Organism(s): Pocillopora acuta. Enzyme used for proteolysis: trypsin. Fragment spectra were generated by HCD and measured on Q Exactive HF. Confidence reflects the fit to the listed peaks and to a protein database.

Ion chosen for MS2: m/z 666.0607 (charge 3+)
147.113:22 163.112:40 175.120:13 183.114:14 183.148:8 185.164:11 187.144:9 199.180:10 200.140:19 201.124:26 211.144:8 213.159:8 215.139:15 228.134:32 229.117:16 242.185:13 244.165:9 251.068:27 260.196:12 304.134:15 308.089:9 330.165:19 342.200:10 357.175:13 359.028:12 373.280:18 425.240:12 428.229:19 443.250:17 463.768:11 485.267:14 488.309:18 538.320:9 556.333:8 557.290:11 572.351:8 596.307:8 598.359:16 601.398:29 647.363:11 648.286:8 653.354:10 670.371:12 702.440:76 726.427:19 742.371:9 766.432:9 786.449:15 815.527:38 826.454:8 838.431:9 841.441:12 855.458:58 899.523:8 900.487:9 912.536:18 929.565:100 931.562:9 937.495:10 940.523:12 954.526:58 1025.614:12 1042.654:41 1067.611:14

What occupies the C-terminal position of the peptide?
Lysine, written K.

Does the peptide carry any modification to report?
None to report.

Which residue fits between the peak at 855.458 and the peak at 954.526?
The gap is 99.068, which matches valine (V), residue mass 99.068.

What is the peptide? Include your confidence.
LKQDLQEVINLTLDLLK (prob. 0.99)

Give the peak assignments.
929.57 -> y8 | 702.44 -> y6 | 855.46 -> b7 | 954.53 -> b8 | 1042.65 -> y9 | 815.53 -> y7 | 228.13 -> internal IN | 601.40 -> y5 | 201.12 -> internal DL-28 | 147.11 -> y1 | 726.43 -> b6 | 200.14 -> internal IN-28 | 330.17 -> internal TLD | 428.23 -> b7^2+ | 373.28 -> y3 | 488.31 -> y4 | 912.54 -> y8-17 | 443.25 -> internal LTLD | 229.12 -> internal DL | 598.36 -> b5 | 215.14 -> internal LT | 485.27 -> b4 | 1067.61 -> b9 | 357.18 -> internal QDL | 242.19 -> b2 | 260.20 -> y2 | 1025.61 -> y9-17 | 185.16 -> internal VI-28 | 937.50 -> b8-17 | 342.20 -> internal EVI | 838.43 -> b7-17 | 187.14 -> y3^2+ | 213.16 -> internal VI

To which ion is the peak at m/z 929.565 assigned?
Peak m/z 929.565 -> y8: the last 8 residues (NLTLDLLK), charge 1+.

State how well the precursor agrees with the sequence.
m/z (calc) = 666.0611; error = -0.7 ppm.

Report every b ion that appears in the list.
b2, b4, b5, b6, b7, b8 and b9.